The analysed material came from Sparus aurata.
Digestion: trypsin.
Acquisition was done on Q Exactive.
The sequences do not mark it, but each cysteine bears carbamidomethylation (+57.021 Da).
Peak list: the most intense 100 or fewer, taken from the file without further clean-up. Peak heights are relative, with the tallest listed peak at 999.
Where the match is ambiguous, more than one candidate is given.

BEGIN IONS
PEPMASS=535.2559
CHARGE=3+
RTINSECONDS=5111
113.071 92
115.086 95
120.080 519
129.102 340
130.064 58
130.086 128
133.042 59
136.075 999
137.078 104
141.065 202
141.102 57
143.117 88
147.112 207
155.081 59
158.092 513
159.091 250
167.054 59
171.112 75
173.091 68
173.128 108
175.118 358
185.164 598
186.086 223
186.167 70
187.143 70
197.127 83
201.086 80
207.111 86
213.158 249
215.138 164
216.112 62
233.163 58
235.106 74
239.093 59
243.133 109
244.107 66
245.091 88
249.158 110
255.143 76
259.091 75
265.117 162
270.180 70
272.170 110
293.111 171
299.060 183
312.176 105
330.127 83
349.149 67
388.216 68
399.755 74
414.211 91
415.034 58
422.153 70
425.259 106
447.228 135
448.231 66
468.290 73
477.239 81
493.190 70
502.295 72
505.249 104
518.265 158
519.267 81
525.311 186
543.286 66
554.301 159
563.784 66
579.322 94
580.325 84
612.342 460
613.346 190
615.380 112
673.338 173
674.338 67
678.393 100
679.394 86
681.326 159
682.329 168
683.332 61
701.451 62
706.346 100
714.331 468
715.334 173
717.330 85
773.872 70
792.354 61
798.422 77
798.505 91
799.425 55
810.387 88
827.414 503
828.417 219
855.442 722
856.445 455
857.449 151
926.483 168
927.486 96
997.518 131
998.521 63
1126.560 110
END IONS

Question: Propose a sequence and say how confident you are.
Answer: NAYEEAVLCEIHR
Estimated confidence: very strong

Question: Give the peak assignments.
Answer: immonium C(cam) at 133.04, immonium Y at 136.08, immonium Y 13C at 137.08, a(2) at 158.09, y(1) at 175.12, b(2) at 186.09, y(2) at 312.18, int. EEA at 330.13, b(3) at 349.15, y(6)^2 at 414.21, int. YEE at 422.15, y(3) at 425.26, int. AYEE at 493.19, y(4) at 554.30, y(9)^2 at 563.78, y(5) at 714.33, y(5) 13C at 715.33, y(6)-NH3 at 810.39, y(6) at 827.41, y(6) 13C at 828.42, y(7) at 926.48, y(7) 13C at 927.49, y(8) at 997.52, y(8) 13C at 998.52, y(9) at 1126.56
Probably co-isolated: TLHNLVIQYASQGR, charge 3, m/z 533.96; its peaks: b(2) at 215.14, y(4) at 447.23, y(5) at 518.27, b(5) at 579.32, b(6) at 678.39, y(6) at 681.33